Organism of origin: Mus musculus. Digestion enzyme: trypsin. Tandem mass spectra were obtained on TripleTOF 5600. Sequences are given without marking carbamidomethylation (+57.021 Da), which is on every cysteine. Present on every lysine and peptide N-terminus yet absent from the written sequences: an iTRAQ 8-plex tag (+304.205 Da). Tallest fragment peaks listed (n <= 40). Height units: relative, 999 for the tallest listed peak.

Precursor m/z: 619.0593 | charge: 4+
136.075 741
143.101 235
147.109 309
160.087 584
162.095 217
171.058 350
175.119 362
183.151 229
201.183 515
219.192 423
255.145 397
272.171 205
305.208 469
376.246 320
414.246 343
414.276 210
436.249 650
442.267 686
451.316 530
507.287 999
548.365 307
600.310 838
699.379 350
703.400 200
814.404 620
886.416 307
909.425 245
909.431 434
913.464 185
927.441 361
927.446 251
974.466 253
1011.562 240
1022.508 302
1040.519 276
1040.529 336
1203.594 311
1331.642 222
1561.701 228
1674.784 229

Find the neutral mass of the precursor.
2472.208 Da, where the mass equals 4 times (m/z − 1.00728).

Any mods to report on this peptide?
None to report.

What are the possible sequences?
HPDADSLYVEEVDVGEAAPR
Chance of being right: 99%

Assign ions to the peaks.
136.075 [immonium Y], 175.119 [y1], 255.145 [y2-NH3], 272.171 [y2], 414.246 [y4], 414.276 [a1], 442.267 [b1], 600.310 [y6], 699.379 [y7], 814.404 [y8], 909.431 [b6-H2O], 913.464 [y9], 927.446 [b6], 1040.529 [b7], 1203.594 [b8]

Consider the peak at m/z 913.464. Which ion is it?
For m/z 913.464, the assignment is y9: the last 9 residues (VDVGEAAPR), charge 1+.

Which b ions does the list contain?
b1, b6, b7 and b8.

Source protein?
Aminoacyl tRNA synthase complex-interacting multifunctional protein 1 (Aimp1, P31230), residues 166 to 185.

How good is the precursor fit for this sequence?
Calculated m/z: 619.0592; error: +0.2 ppm.